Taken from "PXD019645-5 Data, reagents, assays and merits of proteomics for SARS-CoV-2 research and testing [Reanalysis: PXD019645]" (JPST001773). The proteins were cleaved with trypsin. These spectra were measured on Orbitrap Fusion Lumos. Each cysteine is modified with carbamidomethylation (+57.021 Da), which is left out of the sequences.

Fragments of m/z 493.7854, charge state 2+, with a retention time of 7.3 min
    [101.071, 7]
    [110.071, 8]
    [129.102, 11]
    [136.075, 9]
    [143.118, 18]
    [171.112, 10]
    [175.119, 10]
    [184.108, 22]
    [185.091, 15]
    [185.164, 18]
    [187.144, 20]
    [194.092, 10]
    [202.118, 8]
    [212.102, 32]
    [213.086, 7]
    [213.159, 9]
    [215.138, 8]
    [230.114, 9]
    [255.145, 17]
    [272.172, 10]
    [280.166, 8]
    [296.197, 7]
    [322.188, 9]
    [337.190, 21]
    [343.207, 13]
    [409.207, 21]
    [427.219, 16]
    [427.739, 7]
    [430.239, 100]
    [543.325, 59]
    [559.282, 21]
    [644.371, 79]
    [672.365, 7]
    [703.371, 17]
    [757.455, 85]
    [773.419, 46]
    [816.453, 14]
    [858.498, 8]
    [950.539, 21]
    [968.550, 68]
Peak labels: {"175.119": "y1 +R", "343.207": "y3 +PA", "430.239": "y4 +S", "757.455": "y7 +LLT", "858.498": "y8 +T", "230.114": "b3 +GAT", "644.371": "b7", "212.102": "b3-H2O", "101.071": "a2", "202.118": "a3"}
Candidate: GATLLTSPAR
How sure: 80%
Runners-up: GATLTLSPAR (confidence 15%)
The peaks leave doubt about the order of one residue pair.